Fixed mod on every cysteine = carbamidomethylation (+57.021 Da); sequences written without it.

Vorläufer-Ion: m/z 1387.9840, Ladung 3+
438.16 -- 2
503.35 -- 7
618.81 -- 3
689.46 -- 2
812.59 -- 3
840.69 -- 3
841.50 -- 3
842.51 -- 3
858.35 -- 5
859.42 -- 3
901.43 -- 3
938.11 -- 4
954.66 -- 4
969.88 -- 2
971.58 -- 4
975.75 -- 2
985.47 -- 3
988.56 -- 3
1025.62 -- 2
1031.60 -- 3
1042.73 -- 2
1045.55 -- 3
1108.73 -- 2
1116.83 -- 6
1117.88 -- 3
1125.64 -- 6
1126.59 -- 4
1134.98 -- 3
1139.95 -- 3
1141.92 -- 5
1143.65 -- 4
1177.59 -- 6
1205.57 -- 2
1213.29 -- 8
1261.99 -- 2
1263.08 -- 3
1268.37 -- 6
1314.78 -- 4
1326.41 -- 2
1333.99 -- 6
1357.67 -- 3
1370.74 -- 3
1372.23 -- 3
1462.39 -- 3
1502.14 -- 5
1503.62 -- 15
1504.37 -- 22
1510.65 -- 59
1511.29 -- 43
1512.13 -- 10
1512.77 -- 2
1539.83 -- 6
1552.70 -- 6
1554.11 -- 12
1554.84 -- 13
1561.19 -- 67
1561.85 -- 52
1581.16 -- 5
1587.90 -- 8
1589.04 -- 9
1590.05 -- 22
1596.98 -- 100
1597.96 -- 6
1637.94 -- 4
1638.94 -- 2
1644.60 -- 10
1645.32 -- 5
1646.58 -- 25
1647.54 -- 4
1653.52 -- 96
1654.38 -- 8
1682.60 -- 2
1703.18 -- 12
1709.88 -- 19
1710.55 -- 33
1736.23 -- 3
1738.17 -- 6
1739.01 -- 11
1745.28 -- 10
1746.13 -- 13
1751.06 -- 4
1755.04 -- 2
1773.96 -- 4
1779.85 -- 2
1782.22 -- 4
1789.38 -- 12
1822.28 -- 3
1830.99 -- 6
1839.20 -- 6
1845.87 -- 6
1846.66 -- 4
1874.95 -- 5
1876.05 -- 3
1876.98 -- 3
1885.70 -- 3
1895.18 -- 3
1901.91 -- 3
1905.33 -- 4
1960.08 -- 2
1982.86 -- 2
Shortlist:
  ACLQNSAIIATPE[Methyl]QLQAAYEDGFHQCDAGWLADQTVR: 30%
Precursor neutral mass: 4160.930 Da
Matched peaks: 503.35 = y(4), 689.46 = y(6), 858.35 = b(8), 859.42 = b(8) iso1, 1042.73 = b(10), 1045.55 = y(9), 1143.65 = b(11), 1205.57 = y(21)++, 1510.65 = y(26)++, 1561.19 = y(27)++, 1644.60 = y(29)-NH3++, 1745.28 = y(31)++

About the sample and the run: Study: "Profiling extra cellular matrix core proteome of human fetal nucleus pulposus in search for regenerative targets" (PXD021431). The sample material stems from Homo sapiens. Recorded for this sample: material: nucleus pulposus tissue; extract: total protein (RIPA and 2% SDS), SDS-PAGE pre-fractionated. Peptides were produced with trypsin as the protease. Mass spectrometer: LTQ Orbitrap Velos. Fragmentation method: CID. Fragment tolerance: 0.5 m/z.